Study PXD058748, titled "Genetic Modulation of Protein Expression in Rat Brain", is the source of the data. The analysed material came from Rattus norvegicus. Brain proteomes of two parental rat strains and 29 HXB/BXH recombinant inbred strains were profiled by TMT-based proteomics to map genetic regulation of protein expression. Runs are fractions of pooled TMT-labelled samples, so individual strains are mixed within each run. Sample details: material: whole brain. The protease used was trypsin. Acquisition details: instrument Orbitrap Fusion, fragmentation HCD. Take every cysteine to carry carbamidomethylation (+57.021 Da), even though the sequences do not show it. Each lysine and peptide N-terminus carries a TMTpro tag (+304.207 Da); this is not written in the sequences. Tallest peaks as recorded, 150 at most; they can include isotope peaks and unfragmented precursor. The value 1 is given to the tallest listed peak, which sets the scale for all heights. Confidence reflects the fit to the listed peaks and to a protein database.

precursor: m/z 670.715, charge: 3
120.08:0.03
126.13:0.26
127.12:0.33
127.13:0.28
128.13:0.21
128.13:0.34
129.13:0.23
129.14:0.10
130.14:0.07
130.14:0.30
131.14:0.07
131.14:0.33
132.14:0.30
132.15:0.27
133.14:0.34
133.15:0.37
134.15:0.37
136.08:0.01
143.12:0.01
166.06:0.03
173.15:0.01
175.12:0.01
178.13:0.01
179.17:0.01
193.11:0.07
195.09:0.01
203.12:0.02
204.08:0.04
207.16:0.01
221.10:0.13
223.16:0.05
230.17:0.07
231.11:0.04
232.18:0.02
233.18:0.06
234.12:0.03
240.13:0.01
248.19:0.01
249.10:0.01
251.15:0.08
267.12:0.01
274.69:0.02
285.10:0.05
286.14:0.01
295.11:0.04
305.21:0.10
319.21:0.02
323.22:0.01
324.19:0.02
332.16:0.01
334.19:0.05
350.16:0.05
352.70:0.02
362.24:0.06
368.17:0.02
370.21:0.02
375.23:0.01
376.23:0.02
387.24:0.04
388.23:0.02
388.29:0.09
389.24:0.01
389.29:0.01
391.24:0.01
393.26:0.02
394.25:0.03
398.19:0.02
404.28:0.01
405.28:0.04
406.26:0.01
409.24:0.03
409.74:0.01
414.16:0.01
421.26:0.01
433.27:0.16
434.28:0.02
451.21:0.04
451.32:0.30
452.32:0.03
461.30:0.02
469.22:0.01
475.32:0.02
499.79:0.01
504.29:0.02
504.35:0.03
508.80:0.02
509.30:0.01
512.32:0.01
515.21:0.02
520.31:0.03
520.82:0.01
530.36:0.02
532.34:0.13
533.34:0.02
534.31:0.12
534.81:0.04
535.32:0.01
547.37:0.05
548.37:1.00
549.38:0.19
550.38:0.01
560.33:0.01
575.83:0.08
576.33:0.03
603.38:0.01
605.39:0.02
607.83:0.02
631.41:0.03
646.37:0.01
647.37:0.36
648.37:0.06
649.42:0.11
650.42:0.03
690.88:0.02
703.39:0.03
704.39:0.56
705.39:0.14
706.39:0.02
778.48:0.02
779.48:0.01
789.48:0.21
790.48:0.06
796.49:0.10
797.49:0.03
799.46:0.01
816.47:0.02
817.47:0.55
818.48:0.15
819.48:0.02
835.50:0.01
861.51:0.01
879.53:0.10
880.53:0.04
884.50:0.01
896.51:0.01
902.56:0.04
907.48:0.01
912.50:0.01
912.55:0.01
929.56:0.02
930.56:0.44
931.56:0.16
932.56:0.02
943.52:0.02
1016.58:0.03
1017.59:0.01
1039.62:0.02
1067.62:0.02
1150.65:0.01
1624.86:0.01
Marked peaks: 451.32 y1 +K; 548.37 y2 +P; 274.69 y2++; 649.42 y3 +T; 796.49 y4 +F; 943.52 y5 +M[Oxidation]; 362.24 b1 +G; 433.27 b2 +A; 532.34 b3 +V; 647.37 b4 +D; 704.39 b5 +G; 817.47 b6 +I; 930.56 b7 +L; 1067.62 b8 +H; 534.31 b8++; 607.83 b9++ +M[Oxidation]; 530.36 y2-H2O; 631.41 y3-H2O; 778.48 y4-H2O; 879.53 y5-CH4SO; 1016.58 y6-CH4SO; 799.46 b6-H2O; 912.55 b7-H2O; 1150.65 b9-CH4SO; 405.28 a2; 504.35 a3; 789.48 a6; 902.56 a7; 1039.62 a8; 223.16 internal LH-CO; 251.15 internal LH; 267.12 internal M[Oxidation]F-CO; 285.10 internal HM[Oxidation]; 286.14 internal AVD; 295.11 internal M[Oxidation]F; 398.19 internal LHM[Oxidation]; 421.26 internal GILH; 120.08 F immonium; 305.21 whole tag; 126.13 reporter; 127.12 reporter; 127.13 reporter; 128.13 reporter; 128.13 reporter; 129.13 reporter; 129.14 reporter; 130.14 reporter; 130.14 reporter; 131.14 reporter; 131.14 reporter; 132.14 reporter; 132.15 reporter; 133.14 reporter; 133.15 reporter; 134.15 reporter; 434.28 b2 isotope; 452.32 y1 isotope; 533.34 b3 isotope; 534.81 b8++ isotope; 535.32 b8++ 2nd isotope; 549.38 y2 isotope; 550.38 y2 2nd isotope; 648.37 b4 isotope; 650.42 y3 isotope; 705.39 b5 isotope; 706.39 b5 2nd isotope; 779.48 y4-H2O isotope; 790.48 a6 isotope; 797.49 y4 isotope; 818.48 b6 isotope; 819.48 b6 2nd isotope; 880.53 y5-CH4SO isotope; 931.56 b7 isotope; 932.56 b7 2nd isotope; 1017.59 y6-CH4SO isotope
Candidates, best first:
1. GAVDGILHM[Oxidation]FTPK (0.99)
Chemical formula: C79[13C]14H150N18[15N]4O24S
Monoisotopic mass: 2009.1265 Da
Bonds covered: 12 of 12
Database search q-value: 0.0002
Source protein: Sodium-dependent neutral amino acid transporter SLC6A17 (Slc6a17, P31662)
Protein positions: 276-288